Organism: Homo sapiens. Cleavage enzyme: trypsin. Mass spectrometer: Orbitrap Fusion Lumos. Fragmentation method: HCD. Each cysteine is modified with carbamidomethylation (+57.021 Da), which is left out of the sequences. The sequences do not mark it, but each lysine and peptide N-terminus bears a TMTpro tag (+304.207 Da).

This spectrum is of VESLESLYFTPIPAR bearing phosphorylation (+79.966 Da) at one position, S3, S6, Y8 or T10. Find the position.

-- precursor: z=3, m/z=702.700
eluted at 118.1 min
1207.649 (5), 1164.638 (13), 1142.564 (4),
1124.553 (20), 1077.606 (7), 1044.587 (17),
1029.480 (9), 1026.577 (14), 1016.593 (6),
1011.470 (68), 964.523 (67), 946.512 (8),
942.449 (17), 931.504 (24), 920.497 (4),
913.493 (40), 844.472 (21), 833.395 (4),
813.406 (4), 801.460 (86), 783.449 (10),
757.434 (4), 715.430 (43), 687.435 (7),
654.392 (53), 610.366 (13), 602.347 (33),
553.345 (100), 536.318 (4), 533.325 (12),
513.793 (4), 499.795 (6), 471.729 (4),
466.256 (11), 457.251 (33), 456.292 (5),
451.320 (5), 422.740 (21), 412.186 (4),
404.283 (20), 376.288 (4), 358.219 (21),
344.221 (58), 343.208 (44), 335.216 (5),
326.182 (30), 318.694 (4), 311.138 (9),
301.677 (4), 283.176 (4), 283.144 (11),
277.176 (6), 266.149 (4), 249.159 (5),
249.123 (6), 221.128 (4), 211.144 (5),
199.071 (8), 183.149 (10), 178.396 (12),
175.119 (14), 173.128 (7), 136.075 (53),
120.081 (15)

The ions b4 at 813.406, b5 at 942.449 and y10 at 1164.638 fit S3 and not S6. A fit to b5 at 942.449, y8 at 964.523 and y10 at 1164.638 is obtained with S3 and not with Y8. Take y6 at 654.392, y7 at 801.460 and y8 at 964.523: this evidence fits S3 and not T10. It is on S3, making the peptide VES[Phospho]LESLYFTPIPAR.

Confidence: 99%
Annotation: 175.119 = y1; 343.208 = y3; 456.292 = y4; 553.345 = y5; 277.176 = y5(2+); 654.392 = y6; 801.460 = y7; 964.523 = y8; 1077.606 = y9; 1164.638 = y10; 404.283 = b1; 533.325 = b2; 813.406 = b4; 942.449 = b5; 1029.480 = b6; 1142.564 = b7; 326.182 = y3-NH3; 536.318 = y5-NH3; 318.694 = y6-H2O(2+); 783.449 = y7-H2O; 946.512 = y8-H2O; 602.347 = b3-H3PO4; 715.430 = b4-H3PO4; 844.472 = b5-H3PO4; 931.504 = b6-H3PO4; 1011.470 = b6-H2O; 1044.587 = b7-H3PO4; 1124.553 = b7-H2O; 1207.649 = b8-H3PO4; 376.288 = a1; 183.149 = internal PI-CO; 211.144 = internal PI; 221.128 = internal FT-CO; 249.123 = internal FT; 283.144 = internal YF-CO; 311.138 = internal YF; 412.186 = internal YFT; 120.081 = imm(F); 136.075 = imm(Y)